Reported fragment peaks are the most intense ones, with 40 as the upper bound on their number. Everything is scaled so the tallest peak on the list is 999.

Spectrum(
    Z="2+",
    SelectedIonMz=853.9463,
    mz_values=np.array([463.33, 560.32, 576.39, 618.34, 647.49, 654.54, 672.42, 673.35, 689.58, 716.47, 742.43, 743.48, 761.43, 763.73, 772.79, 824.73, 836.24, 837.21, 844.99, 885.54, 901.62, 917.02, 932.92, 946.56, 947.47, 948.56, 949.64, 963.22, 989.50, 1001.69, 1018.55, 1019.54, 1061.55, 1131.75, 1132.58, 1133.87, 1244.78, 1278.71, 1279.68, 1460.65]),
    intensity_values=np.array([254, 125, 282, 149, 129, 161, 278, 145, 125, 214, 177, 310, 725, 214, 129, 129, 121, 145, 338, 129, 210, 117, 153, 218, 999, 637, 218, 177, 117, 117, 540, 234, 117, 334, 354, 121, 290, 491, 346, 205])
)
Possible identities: {"SNGAVFLAWNAISGATK": "99%"}
Modified residues: none; Chemical formula: C77H119N21O23; Theoretical neutral mass: 1705.8788 Da; Precursor error: -0.4 ppm; Intensity explained: 67%; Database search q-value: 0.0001; Order taken from the database: S1-V5, A11-I12, S13-K17
Ion assignments:
* 947.47 = y9
* 761.43 = y8
* 948.56 = y9 isotope
* 1018.55 = y10
* 1278.71 = y12
* 1279.68 = y12 isotope
* 844.99 = prec-H2O++
* 1131.75 = y11
* 743.48 = b8-NH3 or y8-H2O
* 1244.78 = b12
* 576.39 = b6 or y6
* 672.42 = b7-NH3
* 463.33 = y5
* 1019.54 = y10 isotope
* 946.56 = b9
* 742.43 = b8-H2O
* 673.35 = b7-NH3 isotope
* 647.49 = y7
* 689.58 = b7 or y13++

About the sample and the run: Species in the dataset: Bathymodiolus thermophilus and Bathymodiolus azoricus. Sample conditions: material: gill tissue. The sample was digested using trypsin. Fragments were measured at unit resolution, so match them within 0.5 m/z.